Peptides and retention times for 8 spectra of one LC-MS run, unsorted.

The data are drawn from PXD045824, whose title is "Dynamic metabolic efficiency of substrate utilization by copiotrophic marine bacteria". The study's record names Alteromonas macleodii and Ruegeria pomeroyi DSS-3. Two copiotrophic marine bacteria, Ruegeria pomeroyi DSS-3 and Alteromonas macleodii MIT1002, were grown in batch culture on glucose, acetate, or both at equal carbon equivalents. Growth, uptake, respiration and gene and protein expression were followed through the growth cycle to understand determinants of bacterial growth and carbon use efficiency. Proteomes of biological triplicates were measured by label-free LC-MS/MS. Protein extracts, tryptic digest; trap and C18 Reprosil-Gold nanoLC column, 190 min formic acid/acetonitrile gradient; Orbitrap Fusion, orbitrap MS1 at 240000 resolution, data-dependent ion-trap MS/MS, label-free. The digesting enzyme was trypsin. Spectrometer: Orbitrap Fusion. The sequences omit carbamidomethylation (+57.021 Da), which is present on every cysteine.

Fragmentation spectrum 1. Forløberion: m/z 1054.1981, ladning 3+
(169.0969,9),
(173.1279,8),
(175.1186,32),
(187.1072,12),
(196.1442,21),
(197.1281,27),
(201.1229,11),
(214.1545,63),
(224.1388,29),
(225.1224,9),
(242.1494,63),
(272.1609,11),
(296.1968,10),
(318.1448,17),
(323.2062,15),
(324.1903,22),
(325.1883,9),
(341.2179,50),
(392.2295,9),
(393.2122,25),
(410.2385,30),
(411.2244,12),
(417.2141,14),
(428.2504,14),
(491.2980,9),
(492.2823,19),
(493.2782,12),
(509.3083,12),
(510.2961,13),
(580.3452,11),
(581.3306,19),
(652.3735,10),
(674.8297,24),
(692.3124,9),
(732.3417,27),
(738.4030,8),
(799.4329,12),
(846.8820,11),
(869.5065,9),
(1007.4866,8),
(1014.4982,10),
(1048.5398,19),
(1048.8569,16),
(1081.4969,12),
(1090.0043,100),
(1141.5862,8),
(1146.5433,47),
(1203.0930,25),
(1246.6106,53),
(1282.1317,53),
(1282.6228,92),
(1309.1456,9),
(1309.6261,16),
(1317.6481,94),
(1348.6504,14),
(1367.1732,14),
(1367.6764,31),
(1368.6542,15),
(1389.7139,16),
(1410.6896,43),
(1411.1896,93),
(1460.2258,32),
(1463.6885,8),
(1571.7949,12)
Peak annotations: 169.10 [int(VS-H2O)], 173.13 [int(SL-CO)], 175.12 [y1], 187.11 [int(VS)], 201.12 [int(SL)], 214.15 [a2], 224.14 [b2-H2O], 225.12 [b2-NH3], 242.15 [b2], 272.16 [int(ASL)], 318.14 [y5(2+)], 323.21 [b3-H2O], 324.19 [b3-NH3], 341.22 [b3], 410.24 [b4-H2O], 411.22 [b4-NH3], 428.25 [b4], 509.31 [b5-H2O], 510.30 [b5-NH3], 580.35 [b6-H2O], 581.33 [b6-NH3], 652.37 [b7-NH3], 674.83 [y12(2+)], 692.31 [y6], 732.34 [y13(2+)], 846.88 [y15(2+)], 869.51 [b9], 1007.49 [y9], 1081.50 [y19-NH3(2+)], 1090.00 [y19(2+)], 1146.54 [y20(2+)], 1203.09 [y21(2+)], 1246.61 [y22(2+)], 1282.13 [y23(2+)], 1282.62 [y23(2+) isotope], 1317.65 [y24(2+)], 1348.65 [y12], 1367.17 [y25(2+)], 1367.68 [y25(2+) isotope], 1410.69 [y26(2+)], 1411.19 [y26(2+) isotope], 1460.23 [y27(2+)], 1463.69 [y13]
Interpretation: QLVSVAASLIPFLENDDANRALMGSNMQR
Confidence: 99%
tR = 136.3 min

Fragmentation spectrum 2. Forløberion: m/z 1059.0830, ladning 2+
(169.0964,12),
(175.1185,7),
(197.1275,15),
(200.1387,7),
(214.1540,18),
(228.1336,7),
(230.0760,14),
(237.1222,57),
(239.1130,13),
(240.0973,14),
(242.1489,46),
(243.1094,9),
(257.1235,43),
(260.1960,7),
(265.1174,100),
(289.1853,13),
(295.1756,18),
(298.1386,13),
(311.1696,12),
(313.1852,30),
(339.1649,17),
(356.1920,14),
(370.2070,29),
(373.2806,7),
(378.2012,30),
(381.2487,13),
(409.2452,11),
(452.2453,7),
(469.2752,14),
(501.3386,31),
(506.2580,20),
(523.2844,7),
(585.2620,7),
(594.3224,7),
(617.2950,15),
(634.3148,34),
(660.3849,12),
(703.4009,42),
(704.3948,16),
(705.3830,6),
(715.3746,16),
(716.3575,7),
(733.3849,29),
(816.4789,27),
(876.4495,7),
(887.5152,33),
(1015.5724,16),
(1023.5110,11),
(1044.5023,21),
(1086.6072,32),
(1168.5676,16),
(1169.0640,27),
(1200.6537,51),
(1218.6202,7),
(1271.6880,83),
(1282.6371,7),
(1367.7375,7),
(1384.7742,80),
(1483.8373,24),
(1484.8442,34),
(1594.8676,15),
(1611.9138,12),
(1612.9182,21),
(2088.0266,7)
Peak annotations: 200.14 [int(QV-CO)], 214.15 [int(IQ-CO)], 228.13 [int(QV)], 237.12 [a2], 242.15 [int(IQ)], 257.12 [int(QQ)], 260.20 [y2], 265.12 [b2], 313.19 [int(QAL)], 356.19 [int(QQV)], 370.21 [int(IQQ)], 373.28 [y3], 378.20 [b3], 469.28 [int(IQQV)], 501.34 [y4], 506.26 [b4], 617.30 [b5-NH3], 634.31 [b5], 703.40 [y6], 715.37 [b6-H2O], 716.36 [b6-NH3], 733.38 [b6], 816.48 [y7], 887.52 [y8], 1015.57 [y9], 1086.61 [y10], 1200.65 [y11], 1271.69 [y12], 1367.74 [y13-NH3], 1384.77 [y13], 1483.84 [y14], 1484.84 [y14 isotope], 1594.87 [y15-NH3], 1611.91 [y15], 1612.92 [y15 isotope]
Interpretation: TYIQQVIANAQALSDQLIK
Confidence: 99%
tR = 145.1 min

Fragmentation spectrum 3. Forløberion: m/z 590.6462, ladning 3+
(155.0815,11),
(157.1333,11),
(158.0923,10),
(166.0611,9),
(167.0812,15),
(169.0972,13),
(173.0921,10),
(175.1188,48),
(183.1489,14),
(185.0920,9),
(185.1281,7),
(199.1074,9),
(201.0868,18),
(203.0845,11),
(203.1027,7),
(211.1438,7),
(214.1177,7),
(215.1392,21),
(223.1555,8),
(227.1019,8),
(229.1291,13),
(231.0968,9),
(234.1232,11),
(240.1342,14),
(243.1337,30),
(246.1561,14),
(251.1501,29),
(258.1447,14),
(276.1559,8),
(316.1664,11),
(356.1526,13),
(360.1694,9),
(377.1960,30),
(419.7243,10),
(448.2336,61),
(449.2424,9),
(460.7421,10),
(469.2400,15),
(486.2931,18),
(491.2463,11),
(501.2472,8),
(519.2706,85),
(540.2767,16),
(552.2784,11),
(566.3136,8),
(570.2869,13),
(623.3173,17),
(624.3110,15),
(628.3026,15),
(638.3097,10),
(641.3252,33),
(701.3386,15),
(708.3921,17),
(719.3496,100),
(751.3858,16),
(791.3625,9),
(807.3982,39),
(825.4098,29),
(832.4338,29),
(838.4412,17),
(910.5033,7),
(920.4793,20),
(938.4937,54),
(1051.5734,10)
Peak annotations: 155.08 [int(PG)], 158.09 [y1-NH3], 167.08 [int(PS-H2O)], 169.10 [b2], 173.09 [int(EA-CO)], 175.12 [y1], 185.09 [int(PS)], 199.11 [int(TP)], 201.09 [int(EA)], 203.08 [int(AM)], 214.12 [int(AAA)], 215.14 [int(LT)], 229.13 [y2-NH3], 243.13 [int(LE)], 246.16 [y2], 360.17 [y3-NH3], 377.20 [y3], 448.23 [y4], 469.24 [int(PGSNL)], 519.27 [y5], 540.28 [b6], 570.29 [int(PGSNLT)], 623.32 [b7-H2O], 641.33 [b7], 701.34 [y7-H2O], 719.35 [y7], 807.40 [b9-H2O], 825.41 [b9], 832.43 [y8], 910.50 [a10], 920.48 [b10-H2O], 938.49 [b10], 1051.57 [b11]
Interpretation: APGSNLTPSLLEAAAMAR
Confidence: 99%
Probably mixed in: LHPAFANLTEAEMIKDGLSAPLHSGAEK (5+), giving 251.15 [b2], 276.16 [y2], 491.25 [y5], 628.30 [y6], 751.39 [b7], 838.44 [y8]
tR = 109.2 min

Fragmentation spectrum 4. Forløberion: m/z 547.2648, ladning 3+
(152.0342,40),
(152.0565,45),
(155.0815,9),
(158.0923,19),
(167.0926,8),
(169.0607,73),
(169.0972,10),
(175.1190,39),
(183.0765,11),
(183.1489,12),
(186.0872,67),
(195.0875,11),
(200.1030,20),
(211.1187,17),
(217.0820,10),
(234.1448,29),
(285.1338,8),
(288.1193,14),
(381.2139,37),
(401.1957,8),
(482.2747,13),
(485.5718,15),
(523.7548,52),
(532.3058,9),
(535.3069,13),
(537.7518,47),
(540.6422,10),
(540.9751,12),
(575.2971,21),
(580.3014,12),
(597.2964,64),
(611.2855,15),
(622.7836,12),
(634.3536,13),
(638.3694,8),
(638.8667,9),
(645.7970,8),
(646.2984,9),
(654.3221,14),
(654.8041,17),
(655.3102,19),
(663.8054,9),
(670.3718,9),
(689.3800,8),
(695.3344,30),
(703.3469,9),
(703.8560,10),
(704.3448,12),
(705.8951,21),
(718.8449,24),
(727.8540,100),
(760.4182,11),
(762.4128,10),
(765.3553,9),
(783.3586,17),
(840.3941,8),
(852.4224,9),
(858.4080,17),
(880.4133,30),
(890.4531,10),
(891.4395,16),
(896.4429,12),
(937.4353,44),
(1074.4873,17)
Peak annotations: 158.09 [a2], 169.06 [b2-NH3], 186.09 [b2], 234.14 [y2], 381.21 [y3], 401.20 [y7(2+)], 482.27 [int(PIRD)], 485.57 [y13(3+)], 535.31 [b5-NH3], 575.30 [y5], 597.30 [int(PIRDD)], 622.78 [y11(2+)], 654.32 [int(PIRDDG)], 704.34 [y6], 718.84 [y13-H2O(2+)], 727.85 [y13(2+)], 765.36 [b7-NH3], 783.36 [y14-NH3(2+)], 840.39 [y8-H2O], 858.41 [y8]
Interpretation: GQPIRDDGPEGHFSK
Confidence: 99%
tR = 42.4 min

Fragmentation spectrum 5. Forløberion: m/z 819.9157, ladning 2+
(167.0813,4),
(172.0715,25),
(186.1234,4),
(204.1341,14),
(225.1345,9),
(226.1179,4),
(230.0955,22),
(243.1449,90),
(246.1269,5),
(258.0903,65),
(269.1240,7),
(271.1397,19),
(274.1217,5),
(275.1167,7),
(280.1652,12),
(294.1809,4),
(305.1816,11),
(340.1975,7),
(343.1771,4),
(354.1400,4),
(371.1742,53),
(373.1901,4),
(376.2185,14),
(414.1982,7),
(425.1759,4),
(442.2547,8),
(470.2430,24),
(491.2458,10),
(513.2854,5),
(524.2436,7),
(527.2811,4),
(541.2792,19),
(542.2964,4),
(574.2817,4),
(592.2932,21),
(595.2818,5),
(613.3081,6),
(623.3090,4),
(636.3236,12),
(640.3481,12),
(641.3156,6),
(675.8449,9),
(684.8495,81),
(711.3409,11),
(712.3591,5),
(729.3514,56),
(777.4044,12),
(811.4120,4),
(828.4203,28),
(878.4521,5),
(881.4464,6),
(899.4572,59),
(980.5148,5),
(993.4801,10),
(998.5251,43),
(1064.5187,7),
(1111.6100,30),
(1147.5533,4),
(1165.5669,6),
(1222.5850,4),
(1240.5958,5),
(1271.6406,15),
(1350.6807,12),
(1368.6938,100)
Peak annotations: 172.07 [b3], 186.12 [y2-H2O], 204.13 [y2], 230.10 [int(PC-CO)], 243.14 [a4], 246.13 [int(CL-CO)], 258.09 [int(PC)], 271.14 [b4], 274.12 [int(CL)], 305.18 [y3], 354.14 [int(HTD)], 371.17 [int(PCL)], 373.19 [int(CLV)], 376.22 [y4], 425.18 [int(HTDA)], 470.24 [int(VPCL)], 491.25 [y5], 541.28 [int(PCLVA)], 574.28 [y6-H2O], 592.29 [y6], 636.32 [y12(2+)], 640.35 [int(PCLVAV)], 675.84 [y13-H2O(2+)], 684.85 [y13(2+)], 711.34 [y7-H2O], 729.35 [y7], 811.41 [b9], 828.42 [y8], 881.45 [y9-H2O], 899.46 [y9], 980.51 [y10-H2O], 998.53 [y10], 1111.61 [y11], 1271.64 [y12], 1350.68 [y13-H2O], 1368.69 [y13]
Interpretation: GGGVPCLVAVHTDATGK
Confidence: 99%
tR = 67.3 min

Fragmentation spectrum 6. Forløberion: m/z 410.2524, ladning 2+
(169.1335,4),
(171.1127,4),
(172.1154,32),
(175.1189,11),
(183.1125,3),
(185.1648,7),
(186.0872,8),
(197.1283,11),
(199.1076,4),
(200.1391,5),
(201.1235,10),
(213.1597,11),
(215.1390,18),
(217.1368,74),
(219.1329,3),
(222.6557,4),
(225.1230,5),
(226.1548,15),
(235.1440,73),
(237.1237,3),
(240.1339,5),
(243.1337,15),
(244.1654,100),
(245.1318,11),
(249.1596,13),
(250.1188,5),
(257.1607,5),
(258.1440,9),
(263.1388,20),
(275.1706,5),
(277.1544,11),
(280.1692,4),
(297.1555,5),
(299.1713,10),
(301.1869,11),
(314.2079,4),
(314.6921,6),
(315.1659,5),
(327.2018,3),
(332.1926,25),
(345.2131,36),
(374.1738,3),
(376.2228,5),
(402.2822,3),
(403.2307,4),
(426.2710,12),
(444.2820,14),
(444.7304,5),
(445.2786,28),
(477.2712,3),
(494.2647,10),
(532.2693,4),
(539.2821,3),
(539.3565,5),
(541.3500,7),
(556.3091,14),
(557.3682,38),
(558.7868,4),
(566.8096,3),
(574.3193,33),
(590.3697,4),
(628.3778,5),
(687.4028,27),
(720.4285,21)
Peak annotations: 226.15 [y2-H2O], 235.14 [a2], 244.17 [y2], 263.14 [b2], 314.21 [int(IVT)], 327.20 [y3-H2O], 345.21 [y3], 376.22 [b3], 426.27 [y4-H2O], 444.28 [y4], 477.27 [int(YIVT)], 539.36 [y5-H2O], 557.37 [y5], 720.43 [y6]
Interpretation: VYIVTPK
Confidence: 99%
Probably mixed in: MLELGQK (2+), giving 245.13 [b2], 275.17 [y2], 332.19 [y3], 374.17 [b3], 445.28 [y4], 574.32 [y5], 687.40 [y6]
tR = 53.3 min

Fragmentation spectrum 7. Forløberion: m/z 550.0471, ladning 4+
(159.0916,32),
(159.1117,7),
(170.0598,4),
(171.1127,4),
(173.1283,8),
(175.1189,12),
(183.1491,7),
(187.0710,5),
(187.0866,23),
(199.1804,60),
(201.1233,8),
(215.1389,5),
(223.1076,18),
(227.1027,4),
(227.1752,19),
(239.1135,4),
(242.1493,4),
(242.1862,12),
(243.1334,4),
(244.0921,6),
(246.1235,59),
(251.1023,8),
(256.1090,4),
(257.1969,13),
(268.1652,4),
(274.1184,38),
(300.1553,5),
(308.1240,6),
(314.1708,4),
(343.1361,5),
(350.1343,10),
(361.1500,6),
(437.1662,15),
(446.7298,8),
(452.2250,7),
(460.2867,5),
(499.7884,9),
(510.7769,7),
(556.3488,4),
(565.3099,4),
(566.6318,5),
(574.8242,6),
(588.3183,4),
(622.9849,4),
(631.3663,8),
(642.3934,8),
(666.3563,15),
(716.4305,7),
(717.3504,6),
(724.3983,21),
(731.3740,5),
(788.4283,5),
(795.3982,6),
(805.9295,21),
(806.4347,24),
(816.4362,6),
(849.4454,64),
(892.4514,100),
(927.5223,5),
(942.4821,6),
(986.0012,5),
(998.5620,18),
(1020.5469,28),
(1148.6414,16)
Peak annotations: 159.09 [imm. W], 173.13 [int(LS-CO)], 175.12 [y1], 187.07 [int(GE)], 199.18 [a2], 201.12 [int(LS)], 215.14 [int(TI)], 223.11 [int(SY-CO)], 227.10 [int(PE)], 227.18 [b2], 242.19 [int(IK)], 243.13 [int(EI)], 246.12 [int(SW-CO)], 251.10 [int(SY)], 256.11 [int(SW-H2O)], 257.20 [int(KK)], 274.12 [int(SW)], 300.16 [int(GEI)], 308.12 [int(SYG)], 350.13 [int(YGE)], 361.15 [int(SWS)], 437.17 [int(SYGE)], 446.73 [y7(2+)], 452.23 [y3], 510.78 [y8(2+)], 565.31 [y4], 566.63 [y14(3+)], 574.82 [y9(2+)], 631.37 [y10(2+)], 666.36 [y5], 724.40 [y12(2+)], 795.40 [y6], 805.93 [y13(2+)], 806.43 [y13(2+) isotope], 849.45 [y14(2+)], 892.45 [y7], 942.48 [y15(2+)], 986.00 [y16(2+)], 1020.55 [y8], 1148.64 [y9]
Interpretation: ILSWSYGEIKKPETINYR
Confidence: 99%
tR = 87.6 min

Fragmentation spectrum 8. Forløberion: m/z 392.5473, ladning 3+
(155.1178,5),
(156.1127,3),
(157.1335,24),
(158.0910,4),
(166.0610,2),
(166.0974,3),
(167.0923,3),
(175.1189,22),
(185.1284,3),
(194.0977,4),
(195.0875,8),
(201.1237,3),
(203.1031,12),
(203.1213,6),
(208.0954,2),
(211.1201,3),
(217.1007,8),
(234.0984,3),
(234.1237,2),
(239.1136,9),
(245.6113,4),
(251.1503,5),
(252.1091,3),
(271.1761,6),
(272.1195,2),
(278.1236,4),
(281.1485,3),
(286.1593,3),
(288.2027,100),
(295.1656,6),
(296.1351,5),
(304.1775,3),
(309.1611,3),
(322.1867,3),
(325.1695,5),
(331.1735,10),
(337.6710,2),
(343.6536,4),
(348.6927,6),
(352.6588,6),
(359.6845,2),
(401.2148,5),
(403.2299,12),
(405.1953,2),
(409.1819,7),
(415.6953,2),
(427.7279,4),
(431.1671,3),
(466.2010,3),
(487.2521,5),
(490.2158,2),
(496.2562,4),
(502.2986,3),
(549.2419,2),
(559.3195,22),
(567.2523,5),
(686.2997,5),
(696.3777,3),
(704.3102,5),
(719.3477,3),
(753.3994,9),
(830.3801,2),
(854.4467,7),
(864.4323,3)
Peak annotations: 157.13 [a2], 158.09 [y1-NH3], 167.09 [int(GH-CO)], 175.12 [y1], 185.13 [b2], 195.09 [int(GH)], 211.12 [int(HT-CO)], 239.11 [int(HT)], 251.15 [int(LH)], 252.11 [int(GHG)], 271.18 [y2-NH3], 278.12 [int(HTG-H2O)], 288.20 [y2], 296.14 [int(HTG)], 304.18 [b3-H2O], 309.16 [b6(2+)], 322.19 [b3], 331.17 [y9(3+)], 337.67 [b7(2+)], 348.69 [y6(2+)], 403.23 [y3], 409.18 [int(HGVD)], 427.73 [y8(2+)], 487.25 [y9-H2O(2+)], 496.26 [y9(2+)], 502.30 [y4], 559.32 [y5], 696.38 [y6], 753.40 [y7], 854.45 [y8]
Interpretation: ALHTGHGVDIR
Confidence: 99%
tR = 37.5 min